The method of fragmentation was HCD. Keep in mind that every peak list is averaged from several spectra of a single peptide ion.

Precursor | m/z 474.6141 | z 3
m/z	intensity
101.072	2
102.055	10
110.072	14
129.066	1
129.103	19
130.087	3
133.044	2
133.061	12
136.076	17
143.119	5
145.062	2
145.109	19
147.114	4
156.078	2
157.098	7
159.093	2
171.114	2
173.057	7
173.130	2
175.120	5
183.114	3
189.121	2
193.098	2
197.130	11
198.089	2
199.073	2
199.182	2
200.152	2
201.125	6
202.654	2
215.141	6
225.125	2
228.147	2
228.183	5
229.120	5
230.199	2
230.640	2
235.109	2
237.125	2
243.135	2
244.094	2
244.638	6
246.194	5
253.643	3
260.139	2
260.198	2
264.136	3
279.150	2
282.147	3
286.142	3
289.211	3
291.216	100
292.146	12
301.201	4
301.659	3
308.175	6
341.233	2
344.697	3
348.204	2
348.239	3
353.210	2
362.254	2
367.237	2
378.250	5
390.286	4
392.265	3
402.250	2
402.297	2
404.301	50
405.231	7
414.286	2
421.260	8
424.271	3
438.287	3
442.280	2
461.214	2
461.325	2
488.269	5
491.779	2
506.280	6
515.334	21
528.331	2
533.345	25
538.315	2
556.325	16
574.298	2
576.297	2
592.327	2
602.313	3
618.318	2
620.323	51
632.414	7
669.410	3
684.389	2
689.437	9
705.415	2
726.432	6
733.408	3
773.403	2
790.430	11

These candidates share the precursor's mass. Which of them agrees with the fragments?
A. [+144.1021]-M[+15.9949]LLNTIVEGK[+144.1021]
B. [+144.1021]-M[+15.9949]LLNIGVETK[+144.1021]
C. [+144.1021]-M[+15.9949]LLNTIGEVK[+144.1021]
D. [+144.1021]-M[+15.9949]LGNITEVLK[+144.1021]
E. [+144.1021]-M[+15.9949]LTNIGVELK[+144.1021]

Candidate E: [+144.1021]-M[+15.9949]LTNIGVELK[+144.1021].

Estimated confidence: confident
Marked peaks: 102.06 Imm-E, 129.10 int. GV-CO, 143.12 int. IG-CO, 145.11 cleaved tag, 157.10 int. GV, 171.11 int. IG, 197.13 int. LT-H2O, 201.13 int. VE-CO, 202.65 y2++, 215.14 int. LT, 225.13 int. EL-H2O, 229.12 int. VE, 243.14 int. EL, 286.14 int. GVE, 291.22 y1, 292.15 b1, 341.23 b2-CH4SO, 404.30 y2, 405.23 b2, 442.28 b3-CH4SO, 488.27 b3-H2O, 506.28 b3, 515.33 y3-H2O, 533.35 y3, 556.33 b4-CH4SO, 592.33 a4, 602.31 b4-H2O, 620.32 b4, 632.41 y4, 669.41 b5-CH4SO, 689.44 y5, 705.42 a5, 726.43 b6-CH4SO, 733.41 b5, 773.40 b6-NH3, 790.43 b6